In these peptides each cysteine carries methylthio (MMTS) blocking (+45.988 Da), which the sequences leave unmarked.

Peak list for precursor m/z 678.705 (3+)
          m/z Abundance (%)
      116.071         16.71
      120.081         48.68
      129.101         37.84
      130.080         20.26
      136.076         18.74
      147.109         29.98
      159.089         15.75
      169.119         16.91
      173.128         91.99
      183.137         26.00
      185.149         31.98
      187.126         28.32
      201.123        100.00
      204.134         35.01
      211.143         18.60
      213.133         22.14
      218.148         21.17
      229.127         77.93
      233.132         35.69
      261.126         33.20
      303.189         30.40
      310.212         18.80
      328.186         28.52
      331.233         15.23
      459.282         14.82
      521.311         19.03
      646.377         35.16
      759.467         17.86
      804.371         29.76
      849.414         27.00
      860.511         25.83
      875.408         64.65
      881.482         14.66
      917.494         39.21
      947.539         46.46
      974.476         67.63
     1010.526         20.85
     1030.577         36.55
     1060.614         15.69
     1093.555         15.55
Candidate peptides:
1. KDATTATDAVISTITDVLAK, 90%
Modifications: none
Monoisotopic mass: 2033.0892 Da
Explained intensity: 39%
Bonds covered: 9 of 19
Taxon: Campylobacter jejuni
Order taken from the database: K1-D8, T15-V17, A19-K20
Annotation: [(201.123, "y2-NH3+"), (974.476, "b10+"), (875.408, "b9+"), (947.539, "y9+"), (129.101, "y1-H2O+"), (646.377, "y6+"), (804.371, "b8+"), (328.186, "int DVL"), (860.511, "y8+"), (218.148, "y2+"), (759.467, "y7+"), (1060.614, "y10+"), (331.233, "y3+")]

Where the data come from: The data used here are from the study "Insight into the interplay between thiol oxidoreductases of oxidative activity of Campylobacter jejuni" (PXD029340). Organism: Campylobacter jejuni subsp. jejuni 81116. Proteins were proteolysed with trypsin. The instrument in this experiment was Q Exactive.